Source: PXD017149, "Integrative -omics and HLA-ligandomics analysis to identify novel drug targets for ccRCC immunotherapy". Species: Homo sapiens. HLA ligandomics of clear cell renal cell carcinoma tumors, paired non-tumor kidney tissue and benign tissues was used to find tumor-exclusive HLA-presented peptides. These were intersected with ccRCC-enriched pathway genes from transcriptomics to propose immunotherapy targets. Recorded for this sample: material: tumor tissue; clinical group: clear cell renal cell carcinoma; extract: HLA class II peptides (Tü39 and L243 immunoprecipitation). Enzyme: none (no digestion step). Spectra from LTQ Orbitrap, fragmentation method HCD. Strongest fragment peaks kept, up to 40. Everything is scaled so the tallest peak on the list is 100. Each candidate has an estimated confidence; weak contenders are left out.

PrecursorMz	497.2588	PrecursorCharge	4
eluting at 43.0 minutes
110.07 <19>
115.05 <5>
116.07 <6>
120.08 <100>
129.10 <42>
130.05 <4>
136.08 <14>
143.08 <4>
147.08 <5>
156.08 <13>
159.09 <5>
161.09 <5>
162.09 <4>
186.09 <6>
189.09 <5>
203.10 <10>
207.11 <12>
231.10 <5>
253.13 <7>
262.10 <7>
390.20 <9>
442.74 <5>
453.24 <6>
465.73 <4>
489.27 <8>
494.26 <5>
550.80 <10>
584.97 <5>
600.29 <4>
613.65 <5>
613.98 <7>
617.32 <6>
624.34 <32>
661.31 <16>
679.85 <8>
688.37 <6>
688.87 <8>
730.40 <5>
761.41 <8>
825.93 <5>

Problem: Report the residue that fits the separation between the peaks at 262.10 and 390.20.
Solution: Between the peaks lies a gap of 128.10, matching lysine (K), for which the residue mass is 128.09.

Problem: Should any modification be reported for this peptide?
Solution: No reportable modification.

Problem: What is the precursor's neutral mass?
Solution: By the relation M = (m/z − 1.00728) × 4, M is 1985.006 Da.

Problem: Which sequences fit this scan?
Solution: FSTEFQRMKTLQVKDQ
P(correct): 99%

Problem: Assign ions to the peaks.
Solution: 120.08 -> immonium F; 130.05 -> y1-NH3; 147.08 -> y1; 161.09 -> ST-CO internal; 189.09 -> ST internal; 203.10 -> TE-CO internal; 207.11 -> a2; 231.10 -> TE internal; 262.10 -> y2; 390.20 -> y3; 489.27 -> y4; 600.29 -> y5-NH3; 613.65 -> y15+++; 613.98 -> b15+++; 617.32 -> y5; 730.40 -> y6; 761.41 -> y12++; 825.93 -> y13++

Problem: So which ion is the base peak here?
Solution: The peak at m/z 120.08 is assigned to immonium F, which represents the immonium ion of phenylalanine.

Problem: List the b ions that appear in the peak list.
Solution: b15.

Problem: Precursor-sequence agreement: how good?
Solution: The mass error is +1.0 ppm, as the calculated m/z is 497.2583.